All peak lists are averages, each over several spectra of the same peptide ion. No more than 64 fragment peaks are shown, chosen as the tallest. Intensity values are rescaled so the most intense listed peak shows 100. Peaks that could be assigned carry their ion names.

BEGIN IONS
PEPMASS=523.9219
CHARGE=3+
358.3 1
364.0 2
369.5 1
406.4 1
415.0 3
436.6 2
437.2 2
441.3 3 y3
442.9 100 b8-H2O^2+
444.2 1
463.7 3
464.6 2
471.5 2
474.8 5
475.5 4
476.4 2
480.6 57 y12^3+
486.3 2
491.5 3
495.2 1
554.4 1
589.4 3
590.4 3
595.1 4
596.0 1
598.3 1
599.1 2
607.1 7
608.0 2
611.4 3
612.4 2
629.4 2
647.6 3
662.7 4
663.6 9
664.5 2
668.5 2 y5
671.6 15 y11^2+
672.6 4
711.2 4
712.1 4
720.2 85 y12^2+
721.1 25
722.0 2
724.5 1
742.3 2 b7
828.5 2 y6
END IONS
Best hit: MPEGTLIC(cam)NLEHR, probability 99%
Mods: carbamidomethylation on C8
Order taken from the database: E3-I7, N9-L10, E11-R13

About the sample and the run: In terms of species, the sample is from Plasmodium falciparum. Ions fragmented via CID. Fragment masses are of low resolution, good to about 0.5 m/z.